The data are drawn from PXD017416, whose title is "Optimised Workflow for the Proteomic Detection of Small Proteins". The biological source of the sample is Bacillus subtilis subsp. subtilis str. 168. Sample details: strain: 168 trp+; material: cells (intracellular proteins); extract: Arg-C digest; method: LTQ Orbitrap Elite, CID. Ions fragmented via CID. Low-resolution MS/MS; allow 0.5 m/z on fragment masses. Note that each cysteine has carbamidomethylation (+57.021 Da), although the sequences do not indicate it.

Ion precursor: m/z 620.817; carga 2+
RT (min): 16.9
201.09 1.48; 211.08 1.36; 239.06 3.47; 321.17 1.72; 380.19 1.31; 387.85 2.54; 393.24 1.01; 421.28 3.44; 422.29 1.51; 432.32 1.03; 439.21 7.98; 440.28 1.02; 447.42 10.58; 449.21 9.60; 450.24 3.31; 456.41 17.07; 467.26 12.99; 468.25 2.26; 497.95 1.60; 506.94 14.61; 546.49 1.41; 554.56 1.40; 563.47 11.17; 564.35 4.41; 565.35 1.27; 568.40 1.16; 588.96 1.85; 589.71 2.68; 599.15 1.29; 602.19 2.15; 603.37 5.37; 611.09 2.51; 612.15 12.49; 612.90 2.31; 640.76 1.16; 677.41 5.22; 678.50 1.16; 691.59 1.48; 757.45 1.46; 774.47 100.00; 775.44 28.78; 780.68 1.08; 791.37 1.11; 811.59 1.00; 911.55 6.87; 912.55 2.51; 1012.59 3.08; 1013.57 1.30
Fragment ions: 774.47 y7; 775.44 y7 isotope; 456.41 y8++; 506.94 y9++; 467.26 b4; 612.15 prec-H2O++; 563.47 y10++; 447.42 y8-H2O++; 449.21 b4-H2O; 439.21 a4; 911.55 y8; 1012.59 y9; 912.55 y8 isotope; 468.25 b4 isotope; 1013.57 y9 isotope
Leading candidate: DITHPINSSTR
Match probability: 99%
PTMs: none
Chemical formula: C51H85N17O19
Calculated monoisotopic mass: 1239.6208 Da
Explained intensity: 78%
Bond coverage: 4 of 10
Organism: Bacillus subtilis
Neutral mass: 1239.619 Da